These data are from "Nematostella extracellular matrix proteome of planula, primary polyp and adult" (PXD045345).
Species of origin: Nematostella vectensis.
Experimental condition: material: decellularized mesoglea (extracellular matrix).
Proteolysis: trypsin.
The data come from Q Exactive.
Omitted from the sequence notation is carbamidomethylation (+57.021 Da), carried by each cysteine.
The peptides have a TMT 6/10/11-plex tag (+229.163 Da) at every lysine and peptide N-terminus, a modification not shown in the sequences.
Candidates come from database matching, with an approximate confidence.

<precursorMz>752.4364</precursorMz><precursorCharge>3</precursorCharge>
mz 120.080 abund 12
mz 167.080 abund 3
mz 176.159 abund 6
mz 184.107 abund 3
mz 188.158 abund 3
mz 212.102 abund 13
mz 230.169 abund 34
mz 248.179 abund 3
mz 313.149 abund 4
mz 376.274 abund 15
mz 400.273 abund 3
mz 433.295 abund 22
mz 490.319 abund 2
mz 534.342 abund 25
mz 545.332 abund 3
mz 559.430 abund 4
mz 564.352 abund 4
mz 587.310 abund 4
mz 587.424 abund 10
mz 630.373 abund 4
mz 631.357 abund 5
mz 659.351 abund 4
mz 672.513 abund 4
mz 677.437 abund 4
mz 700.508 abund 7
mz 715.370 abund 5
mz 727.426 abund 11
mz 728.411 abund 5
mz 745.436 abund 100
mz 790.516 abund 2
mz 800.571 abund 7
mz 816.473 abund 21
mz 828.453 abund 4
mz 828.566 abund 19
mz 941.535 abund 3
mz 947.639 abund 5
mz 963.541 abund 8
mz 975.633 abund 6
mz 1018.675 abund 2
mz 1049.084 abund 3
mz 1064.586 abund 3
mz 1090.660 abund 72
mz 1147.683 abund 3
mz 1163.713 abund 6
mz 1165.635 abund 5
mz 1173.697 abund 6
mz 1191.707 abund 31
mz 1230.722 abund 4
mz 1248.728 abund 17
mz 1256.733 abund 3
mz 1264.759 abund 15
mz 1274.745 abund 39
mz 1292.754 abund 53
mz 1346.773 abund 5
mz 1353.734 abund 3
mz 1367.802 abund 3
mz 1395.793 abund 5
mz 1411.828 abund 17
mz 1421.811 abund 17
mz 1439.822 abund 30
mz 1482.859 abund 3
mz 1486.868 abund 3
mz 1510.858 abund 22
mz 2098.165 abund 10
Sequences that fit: {"KLQFDTTFAPNTGK": "99%"}
Modified residues: only the fixed ones
Formula: C95[13C]12H170N21[15N]3O28
Calculated monoisotopic mass: 2254.2930 Da
Error: -2.5 ppm
Intensity explained: 85%
Bond coverage: 12 of 13
Organism: Nematostella vectensis
Residues whose order the peaks leave open: P10-N11
Peak identities: 120.08 is immonium F, 184.11 is int(PN-CO), 212.10 is int(PN), 230.17 is whole tag, 313.15 is int(PNT), 376.27 is y1, 433.30 is y2, 534.34 is y3, 559.43 is a1, 587.42 is b1, 630.37 is y4-H2O, 631.36 is y4-NH3, 672.51 is a2, 700.51 is b2, 727.43 is y5-H2O, 728.41 is y5-NH3, 745.44 is y5, 800.57 is a3, 816.47 is y6, 828.57 is b3, 947.64 is a4, 963.54 is y7, 975.63 is b4, 1064.59 is y8, 1090.66 is b5, 1163.71 is a6, 1165.64 is y9, 1173.70 is b6-H2O, 1191.71 is b6, 1264.76 is a7, 1274.75 is b7-H2O, 1292.75 is b7, 1411.83 is a8, 1421.81 is b8-H2O, 1439.82 is b8, 1482.86 is a9, 1510.86 is b9